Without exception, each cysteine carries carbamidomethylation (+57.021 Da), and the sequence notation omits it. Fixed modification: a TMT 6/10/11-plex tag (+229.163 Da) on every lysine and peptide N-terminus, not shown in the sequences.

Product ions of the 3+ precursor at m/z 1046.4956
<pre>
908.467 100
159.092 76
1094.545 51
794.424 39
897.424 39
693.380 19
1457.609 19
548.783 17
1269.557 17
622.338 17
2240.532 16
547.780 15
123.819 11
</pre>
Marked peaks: 897.42 (y8), 1269.56 (y11 +EQD), 1457.61 (y13 +GM), 622.34 (b3 +TYQ), 693.38 (b4 +A), 794.42 (b5 +T), 908.47 (b6 +N), 1094.55 (b7 +W), 159.09 (imm. W)
Top candidate: TYQATNWVSTVVTGMEQDQAMSTGFR
Confidence in the match: 90%
Modified residues: only the fixed ones
Elemental formula: C132[13C]4H210N35[15N]O45S2
Theoretical neutral mass: 3136.4797 Da
Precursor mass error: -4.7 ppm
Share of listed intensity explained: 86%
Bonds covered: 8 of 25
Source protein: Heme-binding protein 2 (hebp2, Q7ZVA9)
Location: 33-58
Observed mass: 3136.465 Da
Residues whose order the peaks leave open: T1-Q3, V8-T13, G14-M15, E16-D18, Q19-R26

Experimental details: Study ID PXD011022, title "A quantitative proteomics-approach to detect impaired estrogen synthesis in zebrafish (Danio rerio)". Organism(s): Danio rerio. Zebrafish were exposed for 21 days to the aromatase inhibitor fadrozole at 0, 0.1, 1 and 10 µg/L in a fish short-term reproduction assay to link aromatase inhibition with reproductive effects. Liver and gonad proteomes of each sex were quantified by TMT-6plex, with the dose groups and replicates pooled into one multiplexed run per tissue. The sample: material: liver; time: 21 days exposure. The peptides come from proteins digested with trypsin. MS instrument: Q Exactive.